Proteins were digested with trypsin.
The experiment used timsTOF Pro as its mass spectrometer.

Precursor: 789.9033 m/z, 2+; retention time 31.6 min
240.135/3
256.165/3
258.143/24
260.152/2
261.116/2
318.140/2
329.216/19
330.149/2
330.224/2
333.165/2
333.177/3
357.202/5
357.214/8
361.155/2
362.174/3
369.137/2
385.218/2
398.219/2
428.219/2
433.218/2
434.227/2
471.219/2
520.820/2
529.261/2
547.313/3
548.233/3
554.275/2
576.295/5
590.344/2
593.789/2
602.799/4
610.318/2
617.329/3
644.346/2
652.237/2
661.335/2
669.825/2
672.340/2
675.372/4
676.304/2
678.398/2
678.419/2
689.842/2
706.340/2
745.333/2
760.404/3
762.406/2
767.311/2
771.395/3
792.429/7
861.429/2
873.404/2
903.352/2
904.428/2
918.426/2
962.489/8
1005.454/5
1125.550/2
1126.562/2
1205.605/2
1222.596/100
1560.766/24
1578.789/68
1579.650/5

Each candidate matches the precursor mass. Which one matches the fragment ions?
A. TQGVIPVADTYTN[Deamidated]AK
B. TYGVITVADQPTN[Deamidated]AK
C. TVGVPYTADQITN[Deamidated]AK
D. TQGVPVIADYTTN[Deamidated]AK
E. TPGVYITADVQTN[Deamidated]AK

Option C.

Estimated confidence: probable
Peak assignments:
m/z 240.135: b3-H2O
m/z 256.165: VGV internal
m/z 258.143: b3
m/z 329.216: a4
m/z 333.177: y3
m/z 357.214: b4
m/z 362.174: PYT internal
m/z 434.227: y4
m/z 547.313: y5
m/z 548.233: PYTAD internal
m/z 554.275: y10-H2O++
m/z 602.799: y11-H2O++
m/z 617.329: b6
m/z 661.335: y12++
m/z 675.372: y6
m/z 689.842: y13++
m/z 771.395: b8-H2O
m/z 861.429: y8
m/z 904.428: b9
m/z 962.489: y9
m/z 1125.550: y10
m/z 1126.562: y10 iso1
m/z 1222.596: y11